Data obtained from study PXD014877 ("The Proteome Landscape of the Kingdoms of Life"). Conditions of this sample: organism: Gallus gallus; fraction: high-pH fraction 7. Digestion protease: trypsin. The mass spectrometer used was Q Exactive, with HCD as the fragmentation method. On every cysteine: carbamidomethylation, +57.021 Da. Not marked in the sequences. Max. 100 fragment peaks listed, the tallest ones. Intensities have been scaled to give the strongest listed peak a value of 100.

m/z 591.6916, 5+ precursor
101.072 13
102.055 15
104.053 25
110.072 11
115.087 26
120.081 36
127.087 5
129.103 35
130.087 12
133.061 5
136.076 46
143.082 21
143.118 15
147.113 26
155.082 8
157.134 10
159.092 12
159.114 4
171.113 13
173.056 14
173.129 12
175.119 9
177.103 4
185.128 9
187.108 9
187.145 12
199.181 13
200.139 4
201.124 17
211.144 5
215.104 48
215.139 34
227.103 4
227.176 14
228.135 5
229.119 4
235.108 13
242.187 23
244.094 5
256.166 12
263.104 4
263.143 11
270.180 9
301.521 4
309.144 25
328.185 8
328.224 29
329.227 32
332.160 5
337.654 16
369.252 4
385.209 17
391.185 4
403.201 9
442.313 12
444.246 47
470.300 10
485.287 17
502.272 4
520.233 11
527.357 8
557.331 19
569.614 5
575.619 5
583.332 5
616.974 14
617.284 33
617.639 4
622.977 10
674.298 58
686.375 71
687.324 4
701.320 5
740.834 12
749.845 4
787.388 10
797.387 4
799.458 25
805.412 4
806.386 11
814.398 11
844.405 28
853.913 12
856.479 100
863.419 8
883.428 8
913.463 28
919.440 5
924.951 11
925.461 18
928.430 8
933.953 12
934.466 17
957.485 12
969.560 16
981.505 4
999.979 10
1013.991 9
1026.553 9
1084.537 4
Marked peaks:
147.11	y1
391.19	y3
520.23	y4
617.28	y5
309.14	y5²⁺
674.30	y6
337.65	y6²⁺
787.39	y7
844.41	y8
957.49	y9
143.08	b2
256.17	b3
369.25	b4
883.43	b16²⁺
933.95	b17²⁺
622.98	b17³⁺
1084.54	b20²⁺
129.10	y1-H2O
130.09	y1-NH3
924.95	b17-H2O²⁺
925.46	b17-NH3²⁺
115.09	a2
228.14	internal-GLG
403.20	internal-TMLG
101.07	immonium Q
102.06	immonium E
104.05	immonium M
110.07	immonium H
Best hit: AALLDNLHDELHGHTQTMLGLGPEEDK (likely, 75%) / AALLDNLHDELHAHTQAM(+15.99)LGLGPEEDK (long shot, 25%)
More than one sequence is compatible with the scan.
Neutral mass: 2953.422 Da